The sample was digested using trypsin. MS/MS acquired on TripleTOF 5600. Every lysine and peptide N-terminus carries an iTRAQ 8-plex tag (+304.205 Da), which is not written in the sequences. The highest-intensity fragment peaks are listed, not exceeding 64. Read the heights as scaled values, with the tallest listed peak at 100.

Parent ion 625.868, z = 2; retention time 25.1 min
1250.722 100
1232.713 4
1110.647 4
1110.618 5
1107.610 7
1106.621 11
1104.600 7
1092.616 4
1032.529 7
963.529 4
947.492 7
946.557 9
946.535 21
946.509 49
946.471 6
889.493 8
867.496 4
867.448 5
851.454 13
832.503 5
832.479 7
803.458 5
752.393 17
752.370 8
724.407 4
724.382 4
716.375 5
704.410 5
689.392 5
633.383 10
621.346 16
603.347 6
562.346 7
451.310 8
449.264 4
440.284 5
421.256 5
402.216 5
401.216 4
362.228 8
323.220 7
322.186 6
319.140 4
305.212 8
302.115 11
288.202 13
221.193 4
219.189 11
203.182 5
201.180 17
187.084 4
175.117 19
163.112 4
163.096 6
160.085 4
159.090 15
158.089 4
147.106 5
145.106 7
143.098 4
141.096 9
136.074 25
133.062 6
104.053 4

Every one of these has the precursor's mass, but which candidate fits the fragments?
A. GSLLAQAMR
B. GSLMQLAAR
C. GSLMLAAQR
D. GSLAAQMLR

Candidate D. Tally of matched b and y ions: 5 for A, 5 for B, 5 for C and 9 for D.

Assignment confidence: highly likely
Interpreted peaks:
imm. M: 104.053
y1-NH3: 158.089
y1: 175.117
y2: 288.202
cleaved tag: 305.212
b1: 362.228
y3-NH3: 402.216
b2: 449.264
b3: 562.346
b4: 633.383
b6: 832.479
y8: 889.493
b7: 963.529
parent: 1250.722